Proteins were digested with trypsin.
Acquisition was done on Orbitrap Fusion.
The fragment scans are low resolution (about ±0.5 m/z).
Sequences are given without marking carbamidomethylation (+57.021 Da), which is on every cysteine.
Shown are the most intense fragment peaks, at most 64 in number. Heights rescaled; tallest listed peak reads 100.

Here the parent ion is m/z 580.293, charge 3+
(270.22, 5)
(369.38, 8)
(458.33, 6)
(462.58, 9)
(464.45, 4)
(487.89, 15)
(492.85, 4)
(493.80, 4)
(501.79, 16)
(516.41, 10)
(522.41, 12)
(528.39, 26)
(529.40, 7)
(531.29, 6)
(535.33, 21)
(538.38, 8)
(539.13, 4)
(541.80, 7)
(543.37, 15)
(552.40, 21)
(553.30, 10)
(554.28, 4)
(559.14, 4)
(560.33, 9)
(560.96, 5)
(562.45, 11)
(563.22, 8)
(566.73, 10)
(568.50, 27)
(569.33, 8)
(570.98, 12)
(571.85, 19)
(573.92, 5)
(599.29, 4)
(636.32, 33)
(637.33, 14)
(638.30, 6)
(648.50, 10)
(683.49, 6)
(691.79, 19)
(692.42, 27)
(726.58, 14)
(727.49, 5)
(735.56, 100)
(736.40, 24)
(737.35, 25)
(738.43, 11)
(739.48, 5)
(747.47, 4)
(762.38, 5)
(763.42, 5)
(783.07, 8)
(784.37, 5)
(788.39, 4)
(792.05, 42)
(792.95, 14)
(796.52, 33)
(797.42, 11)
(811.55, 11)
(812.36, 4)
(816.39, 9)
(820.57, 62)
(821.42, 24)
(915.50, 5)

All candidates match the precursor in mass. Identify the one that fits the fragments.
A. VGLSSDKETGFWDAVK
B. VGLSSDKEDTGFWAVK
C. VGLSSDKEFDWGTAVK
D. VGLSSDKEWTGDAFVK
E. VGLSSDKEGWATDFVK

Answer: D

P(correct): 99%
Peak identities: y13++ 735.56, y15++ 820.57, y14++ 792.05, y6 636.32, y14+++ 528.39, y7 737.35, b10++ 552.40, b11-H2O++ 571.85, y12++ 691.79, b9++ 501.79, b10-H2O++ 543.37, y6 13C 637.33, y15-H2O++ 811.55, y7 13C 738.43, y11++ 648.50, b8 816.39, y8++ 462.58, b3 270.22, y4 464.45, b6 559.14, b14++ 747.47